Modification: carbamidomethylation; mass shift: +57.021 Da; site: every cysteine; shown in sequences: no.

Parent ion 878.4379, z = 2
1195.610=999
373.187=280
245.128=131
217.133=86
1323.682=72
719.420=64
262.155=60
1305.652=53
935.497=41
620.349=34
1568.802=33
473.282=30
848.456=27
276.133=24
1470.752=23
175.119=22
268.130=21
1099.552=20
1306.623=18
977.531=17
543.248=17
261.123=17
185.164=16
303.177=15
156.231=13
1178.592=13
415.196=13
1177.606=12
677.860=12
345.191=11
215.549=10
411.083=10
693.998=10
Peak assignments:
175.119 y1
303.177 y2
473.282 y4
620.349 y5
719.420 y6
848.456 y7
935.497 y8
1195.610 y10
1323.682 y11
1470.752 y12
1177.606 y10-H2O
1178.592 y10-NH3
1305.652 y11-H2O
1306.623 y11-NH3
268.130 b3-H2O
415.196 b4-H2O
543.248 b5-H2O
217.133 int PF-CO
245.128 int PF
261.123 int PY
276.133 int FQ
373.187 int PFQ
Peptide matches:
- STPFQPYSEVFGIQR (0.50)
- STPFQPYSEVFGLQR (0.50)
Mass alone cannot separate the I and L versions.
Neutral mass: 1754.861 Da

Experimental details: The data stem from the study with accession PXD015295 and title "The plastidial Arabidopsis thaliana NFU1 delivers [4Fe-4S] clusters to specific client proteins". Taxonomy: Arabidopsis thaliana. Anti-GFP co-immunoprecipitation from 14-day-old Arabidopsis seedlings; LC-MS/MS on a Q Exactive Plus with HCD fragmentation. Sample details: material: seedlings; time: 14 days; extract: anti-GFP co-immunoprecipitate. The proteins had been digested by trypsin. These are deconvoluted peaks, so an ion of higher charge, the precursor included, can appear at its 1+ m/z.